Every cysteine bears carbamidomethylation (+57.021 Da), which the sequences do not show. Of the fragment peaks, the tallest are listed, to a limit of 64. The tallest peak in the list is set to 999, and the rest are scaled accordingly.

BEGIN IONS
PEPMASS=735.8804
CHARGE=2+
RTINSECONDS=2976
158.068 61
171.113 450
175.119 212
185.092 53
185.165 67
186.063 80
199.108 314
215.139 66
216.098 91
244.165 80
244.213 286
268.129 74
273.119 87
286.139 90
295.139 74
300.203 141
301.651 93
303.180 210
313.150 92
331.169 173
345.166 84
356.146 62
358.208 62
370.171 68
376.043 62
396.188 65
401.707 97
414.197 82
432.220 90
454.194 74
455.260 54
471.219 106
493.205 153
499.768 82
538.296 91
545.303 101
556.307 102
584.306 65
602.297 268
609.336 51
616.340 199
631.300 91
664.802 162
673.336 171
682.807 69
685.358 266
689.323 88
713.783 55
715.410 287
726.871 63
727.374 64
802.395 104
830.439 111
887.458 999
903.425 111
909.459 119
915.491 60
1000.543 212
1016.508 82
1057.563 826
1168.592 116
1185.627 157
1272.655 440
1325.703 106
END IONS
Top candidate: TPSQGIGDVALEQR
ID confidence: confident, 99%
PTMs: none | Molecular formula: C61H103N19O23 | Theoretical neutral mass: 1469.7474 Da | Matched intensity: 65% | Backbone bonds with an ion: 13 of 13 | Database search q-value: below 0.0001 | Source protein: Tyrosine kinase, putative (EHI_068160, C4LU09) | Protein positions: 35-48 | Protein's organism: Entamoeba histolytica
Annotation:
y8	887.458
y10	1057.563
a2	171.113
y12	1272.655
b2	199.108
y6	715.410
y13++	685.358
y9	1000.543
y1	175.119
y2	303.180
y5	616.340
y11	1185.627
b12	1168.592
y7	830.439
b5	471.219
a6	556.307
y4	545.303
internal PSQ	313.150
internal SQ	216.098
b3	286.139
y3	432.220
internal SQG	273.119
b4	414.197
b3-H2O	268.129
b5-NH3	454.194
internal PSQ-H2O	295.139
internal PSQG	370.171
b4-H2O	396.188
b6	584.306
p-NH3++	727.374
p-H2O++	726.871
internal PS	185.092

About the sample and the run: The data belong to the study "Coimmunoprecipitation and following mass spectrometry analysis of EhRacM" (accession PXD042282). This sample is of Entamoeba histolytica HM-1:IMSS origin. Recorded for this sample: strain: HM-1:IMSS; material: trophozoites; genotype: HA-EhRacM overexpression; treatment: DSP crosslinking; medium: BIS medium; extract: anti-HA co-immunoprecipitation eluate. The enzyme used for digestion was trypsin. The spectra were recorded on Orbitrap Fusion Lumos.